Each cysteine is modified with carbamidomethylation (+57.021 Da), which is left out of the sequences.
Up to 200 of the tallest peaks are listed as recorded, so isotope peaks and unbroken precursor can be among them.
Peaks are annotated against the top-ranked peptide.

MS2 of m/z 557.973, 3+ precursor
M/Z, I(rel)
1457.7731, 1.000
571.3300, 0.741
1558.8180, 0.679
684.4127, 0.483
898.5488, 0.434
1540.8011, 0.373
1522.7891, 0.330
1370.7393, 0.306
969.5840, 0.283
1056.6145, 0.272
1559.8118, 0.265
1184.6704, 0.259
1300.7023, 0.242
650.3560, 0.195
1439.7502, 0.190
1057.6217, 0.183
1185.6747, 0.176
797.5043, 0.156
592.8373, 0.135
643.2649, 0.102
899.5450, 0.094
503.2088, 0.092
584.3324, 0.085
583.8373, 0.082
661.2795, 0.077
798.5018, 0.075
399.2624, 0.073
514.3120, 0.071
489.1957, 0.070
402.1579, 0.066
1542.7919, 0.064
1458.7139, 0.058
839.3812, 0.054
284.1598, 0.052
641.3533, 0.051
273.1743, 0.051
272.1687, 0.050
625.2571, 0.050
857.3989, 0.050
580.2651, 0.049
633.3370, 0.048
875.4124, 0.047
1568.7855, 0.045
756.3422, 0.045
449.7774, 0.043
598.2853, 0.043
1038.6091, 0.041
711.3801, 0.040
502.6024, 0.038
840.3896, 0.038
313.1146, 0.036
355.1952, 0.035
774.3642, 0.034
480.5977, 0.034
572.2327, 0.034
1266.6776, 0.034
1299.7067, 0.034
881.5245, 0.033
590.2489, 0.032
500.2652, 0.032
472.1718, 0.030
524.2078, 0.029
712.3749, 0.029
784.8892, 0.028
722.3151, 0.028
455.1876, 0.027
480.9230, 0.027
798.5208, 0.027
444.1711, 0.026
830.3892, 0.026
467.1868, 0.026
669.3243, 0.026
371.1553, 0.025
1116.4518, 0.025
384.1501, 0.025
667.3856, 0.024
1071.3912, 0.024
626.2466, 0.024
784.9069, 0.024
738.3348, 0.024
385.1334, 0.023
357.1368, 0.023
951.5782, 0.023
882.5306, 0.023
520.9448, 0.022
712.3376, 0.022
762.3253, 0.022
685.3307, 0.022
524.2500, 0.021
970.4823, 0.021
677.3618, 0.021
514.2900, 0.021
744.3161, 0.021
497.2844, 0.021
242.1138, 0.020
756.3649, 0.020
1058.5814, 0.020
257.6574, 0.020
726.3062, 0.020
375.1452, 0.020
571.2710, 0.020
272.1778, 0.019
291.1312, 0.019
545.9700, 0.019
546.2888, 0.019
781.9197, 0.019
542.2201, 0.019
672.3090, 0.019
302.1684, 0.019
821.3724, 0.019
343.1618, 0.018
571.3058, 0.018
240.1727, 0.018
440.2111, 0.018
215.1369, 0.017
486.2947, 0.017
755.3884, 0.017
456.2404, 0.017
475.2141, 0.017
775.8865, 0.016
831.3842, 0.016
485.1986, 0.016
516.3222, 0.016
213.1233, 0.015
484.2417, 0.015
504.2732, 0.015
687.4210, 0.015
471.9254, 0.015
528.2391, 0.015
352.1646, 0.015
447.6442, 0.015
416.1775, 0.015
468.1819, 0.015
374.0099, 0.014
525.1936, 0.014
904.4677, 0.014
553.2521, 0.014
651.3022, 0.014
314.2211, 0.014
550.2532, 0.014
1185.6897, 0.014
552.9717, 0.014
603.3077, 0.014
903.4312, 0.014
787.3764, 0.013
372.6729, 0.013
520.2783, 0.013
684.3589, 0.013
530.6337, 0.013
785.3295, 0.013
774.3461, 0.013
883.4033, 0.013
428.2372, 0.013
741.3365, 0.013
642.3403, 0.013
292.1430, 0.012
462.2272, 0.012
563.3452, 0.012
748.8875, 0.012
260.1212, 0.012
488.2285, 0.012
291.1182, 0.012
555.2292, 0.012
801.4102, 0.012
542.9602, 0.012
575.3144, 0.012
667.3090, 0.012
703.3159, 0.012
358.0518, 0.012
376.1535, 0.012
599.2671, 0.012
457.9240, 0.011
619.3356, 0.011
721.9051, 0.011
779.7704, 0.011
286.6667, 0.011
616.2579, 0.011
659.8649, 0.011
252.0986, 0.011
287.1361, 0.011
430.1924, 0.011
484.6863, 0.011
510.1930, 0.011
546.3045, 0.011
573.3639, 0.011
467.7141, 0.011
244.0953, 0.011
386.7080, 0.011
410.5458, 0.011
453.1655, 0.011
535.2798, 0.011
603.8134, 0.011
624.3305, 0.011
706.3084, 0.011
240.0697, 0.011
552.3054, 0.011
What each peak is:
272.1687 y2+
514.3120 y4+
257.6574 y4++
571.3300 y5+
684.4127 y6+
797.5043 y7+
898.5488 y8+
449.7774 y8++
969.5840 y9+
1056.6145 y10+
1184.6704 y11+
592.8373 y11++
1299.7067 y12+
650.3560 y12++
1370.7393 y13+
1457.7731 y14+
1558.8180 y15+
520.2783 y15+++
215.1369 b2+
302.1684 b3+
488.2285 b5+
774.3642 b8+
875.4124 b9+
497.2844 y4-NH3+
667.3856 y6-NH3+
881.5245 y8-NH3+
951.5782 y9-H2O+
1038.6091 y10-H2O+
583.8373 y11-H2O++
584.3324 y11-NH3++
641.3533 y12-H2O++
677.3618 y13-NH3++
1439.7502 y14-H2O+
1540.8011 y15-H2O+
284.1598 b3-H2O+
355.1952 b4-H2O+
598.2853 b6-H2O+
599.2671 b6-NH3+
857.3989 b9-H2O+
970.4823 b10-H2O+
244.0953 DQ internal
287.1361 QSA internal
399.2624 ATLI internal
798.5018 y7+ 13C
882.5306 y8-NH3+ 13C
899.5450 y8+ 13C
1057.6217 y10+ 13C
1185.6747 y11+ 13C
1559.8118 y15+ 13C
Suggested sequence: ITSADQSATLIGNKPR
Confidence: 99%
Next best: none in contention
Modifications: none
Calculated mass: 1670.8951 Da
Intensity explained: 66%
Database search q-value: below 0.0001
Protein match: TonB-dependent receptor (CCNA_03248, A0A0H3CB68)
Organism: Caulobacter vibrioides
Neutral mass: 1670.897 Da
Order taken from the database: N13-K14, P15-R16

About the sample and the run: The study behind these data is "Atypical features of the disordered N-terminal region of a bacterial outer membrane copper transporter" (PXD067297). Material from Caulobacter vibrioides NA1000 was analysed. Proteolysis was carried out with trypsin. The instrument was timsTOF Pro.